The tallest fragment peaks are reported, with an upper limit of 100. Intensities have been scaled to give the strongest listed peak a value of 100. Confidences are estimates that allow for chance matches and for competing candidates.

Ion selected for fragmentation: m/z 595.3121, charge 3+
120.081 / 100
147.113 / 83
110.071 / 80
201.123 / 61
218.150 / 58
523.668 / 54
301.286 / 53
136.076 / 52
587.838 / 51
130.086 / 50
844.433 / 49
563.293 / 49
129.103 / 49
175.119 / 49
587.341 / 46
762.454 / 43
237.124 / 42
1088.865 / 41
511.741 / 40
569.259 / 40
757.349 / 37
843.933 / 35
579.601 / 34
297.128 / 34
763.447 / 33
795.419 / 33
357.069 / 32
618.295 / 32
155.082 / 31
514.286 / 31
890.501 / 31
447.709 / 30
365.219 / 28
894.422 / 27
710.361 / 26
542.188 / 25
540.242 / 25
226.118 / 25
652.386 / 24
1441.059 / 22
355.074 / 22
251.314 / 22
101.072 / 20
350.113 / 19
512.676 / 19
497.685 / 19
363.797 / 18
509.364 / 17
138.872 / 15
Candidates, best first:
- PPGYSGPTHQGVGLAFAK: firm, 99%
Modifications: none
Error: +5.1 ppm
From protein: Cartilage oligomeric matrix protein (COMP, P49747)
Protein positions: 155-172
Species: Homo sapiens
Annotated peaks: 101.072 [immonium Q], 110.071 [immonium H], 120.081 [immonium F], 129.103 [y1-H2O], 130.086 [y1-NH3], 136.076 [immonium Y], 147.113 [y1], 155.082 [int. PG], 201.123 [y2-NH3], 218.150 [y2], 365.219 [y3], 447.709 [b9 2+], 511.741 [b10 2+], 514.286 [y10 2+], 540.242 [b11 2+], 618.295 [b13 2+], 710.361 [b15 2+], 757.349 [b8], 762.454 [y8], 795.419 [y16 2+], 843.933 [y17 2+], 844.433 [y17 2+ M+1], 890.501 [y9], 894.422 [b9]

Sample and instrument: Derived from Homo sapiens. Sample conditions: material: articular cartilage; clinical group: normal (Collins grade 0-1); treatment: no treatment; time: 21 days culture; medium: low-glucose phenol red-free DMEM. Cleaved with trypsin. How were the spectra acquired? On Q Exactive HF-X, using HCD.